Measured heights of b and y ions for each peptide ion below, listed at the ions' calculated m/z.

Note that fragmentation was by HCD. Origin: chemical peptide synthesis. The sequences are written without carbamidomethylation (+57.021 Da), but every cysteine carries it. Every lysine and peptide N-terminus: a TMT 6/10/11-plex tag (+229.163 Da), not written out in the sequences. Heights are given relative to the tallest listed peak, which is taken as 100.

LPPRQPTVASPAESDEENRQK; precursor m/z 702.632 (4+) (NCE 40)
330.721	4	y3^2
343.254	100	b1
347.234	35	b4^2
376.276	39	y1
387.743	37	y4^2
411.263	10	b5^2
440.307	10	b2
452.264	17	y5^2
504.334	27	y2
510.314	12	b7^2
511.257	2	y11^3
516.785	64	y6^2
559.848	12	b8^2
574.299	3	y7^2
595.366	14	b9^2
617.815	19	y8^2
638.882	31	b10^2
682.336	8	y9^2
687.409	3	b11^2
693.461	2	b4
717.855	12	y10^2
722.927	14	b12^2
757.722	2	y18^3
766.381	34	y11^2
768.731	2	b19^3
774.478	7	y4
787.449	10	b13^2
790.073	4	y19^3
809.897	19	y12^2
811.417	4	b20^3
822.424	37	y20^3
830.965	3	b14^2
845.416	18	y13^2
888.478	15	b15^2
894.950	5	y14^2
903.521	4	y5
945.474	4	y15^2
952.999	4	b16^2
994.000	11	y16^2
1017.521	2	b17^2
1019.620	3	b7
1032.564	11	y6
1058.029	3	y17^2
1147.590	10	y7
1189.725	2	b9
1234.623	9	y8
1276.757	5	b10
1363.665	6	y9
1434.702	15	y10
1531.755	11	y11
1618.787	8	y12

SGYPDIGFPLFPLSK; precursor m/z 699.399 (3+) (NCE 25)
337.226	27	y4^2
376.276	8	y1
410.760	17	y5^2
463.308	13	y2
515.829	30	y7^2
537.287	6	b3
576.392	8	y3
589.363	2	y8^2
673.445	100	y4
749.367	10	b5
820.513	17	y5
862.451	9	b6
919.472	32	b7
933.597	5	y6
1030.650	16	y7
1066.541	62	b8
1276.677	10	b10
1423.746	9	b11

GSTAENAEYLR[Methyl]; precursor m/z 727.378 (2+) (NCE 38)
189.135	100	y1
287.192	15	b1
302.219	6	y2
374.224	12	b2
465.282	22	y3
475.271	17	b3
546.308	21	b4
665.362	4	y5
675.351	25	b5
779.405	8	y6
789.394	21	b6
860.431	14	b7
979.484	5	y8
989.474	31	b8
1152.537	8	b9
1167.564	2	y10
1265.621	3	b10

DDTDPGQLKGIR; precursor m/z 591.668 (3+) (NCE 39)
175.119	7	y1
345.197	3	b1
460.224	8	b2
500.827	1	y7^2
549.353	100	y8^2
561.272	4	b3
657.391	2	y10^2
676.299	46	b4
714.904	2	y11^2
743.401	2	b10^2